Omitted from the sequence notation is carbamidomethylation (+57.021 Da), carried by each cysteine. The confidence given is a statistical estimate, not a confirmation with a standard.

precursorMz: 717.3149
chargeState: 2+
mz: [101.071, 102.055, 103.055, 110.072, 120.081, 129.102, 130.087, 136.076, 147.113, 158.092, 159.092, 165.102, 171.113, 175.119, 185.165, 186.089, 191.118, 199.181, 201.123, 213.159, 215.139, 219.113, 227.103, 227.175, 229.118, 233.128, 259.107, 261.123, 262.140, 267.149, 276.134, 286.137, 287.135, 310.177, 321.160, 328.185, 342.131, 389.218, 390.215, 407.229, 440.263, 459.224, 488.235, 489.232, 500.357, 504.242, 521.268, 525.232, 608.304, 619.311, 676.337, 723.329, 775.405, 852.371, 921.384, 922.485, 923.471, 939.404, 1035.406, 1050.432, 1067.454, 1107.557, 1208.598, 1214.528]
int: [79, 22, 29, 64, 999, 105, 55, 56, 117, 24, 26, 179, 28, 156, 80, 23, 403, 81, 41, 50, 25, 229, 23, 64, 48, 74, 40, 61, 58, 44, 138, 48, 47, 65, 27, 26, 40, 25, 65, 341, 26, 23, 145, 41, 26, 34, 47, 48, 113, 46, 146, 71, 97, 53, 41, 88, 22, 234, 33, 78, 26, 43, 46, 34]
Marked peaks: 158.092 = y1-NH3, 171.113 = b2, 175.119 = y1, 286.137 = b3, 1035.406 = y9
Suggested sequence: LGDLDAMDDDTPR
Est. probability: 90%
Mods: none
Elemental formula: C57H92N16O25S
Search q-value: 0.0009
Source protein: C2 domain-containing protein (NCU02244, Q7S435)
Protein's organism: Neurospora crassa
Observed mass: 1432.615 Da

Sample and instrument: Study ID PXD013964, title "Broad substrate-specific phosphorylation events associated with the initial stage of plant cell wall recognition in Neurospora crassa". Organism of origin: Neurospora crassa. Conditions of this sample: strain: FGSC 2489; genotype: wild type; medium: Vogel's salts, pre-grown on 2% sucrose; treatment: glucomannodextrins; dose: 2 mM; time: 2 minute. The peptides result from digestion with trypsin. What were the spectra measured on? Q Exactive.